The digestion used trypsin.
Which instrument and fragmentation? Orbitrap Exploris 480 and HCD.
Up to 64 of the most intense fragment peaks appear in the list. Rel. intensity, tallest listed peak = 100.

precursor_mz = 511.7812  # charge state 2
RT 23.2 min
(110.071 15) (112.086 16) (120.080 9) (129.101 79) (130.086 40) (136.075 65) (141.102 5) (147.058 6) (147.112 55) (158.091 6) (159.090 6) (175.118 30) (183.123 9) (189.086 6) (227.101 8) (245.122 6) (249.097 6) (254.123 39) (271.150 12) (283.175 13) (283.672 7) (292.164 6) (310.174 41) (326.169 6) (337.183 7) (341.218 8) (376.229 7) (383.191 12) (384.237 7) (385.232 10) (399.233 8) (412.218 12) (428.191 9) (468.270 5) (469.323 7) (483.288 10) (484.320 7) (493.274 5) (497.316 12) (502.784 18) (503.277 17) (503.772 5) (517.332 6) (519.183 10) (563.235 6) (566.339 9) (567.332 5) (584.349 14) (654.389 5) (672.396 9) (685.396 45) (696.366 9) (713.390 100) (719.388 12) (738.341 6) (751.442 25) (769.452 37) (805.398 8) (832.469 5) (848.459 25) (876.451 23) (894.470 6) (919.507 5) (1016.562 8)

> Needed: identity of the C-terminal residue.
It is lysine (K).

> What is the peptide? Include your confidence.
RINLSEYK (95%)

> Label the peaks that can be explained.
713.390 = b6, 129.101 = y1-H2O, 136.075 = imm(Y), 147.112 = y1, 685.396 = a6, 310.174 = y2, 130.086 = y1-NH3, 848.459 = a7, 876.451 = b7, 112.086 = imm(R-NH3), 584.349 = b5, 497.316 = b4, 566.339 = b5-H2O, 696.366 = b6-NH3, 341.218 = int(INL), 469.323 = a4, 283.672 = b5-H2O^2, 384.237 = b3, 292.164 = y2-H2O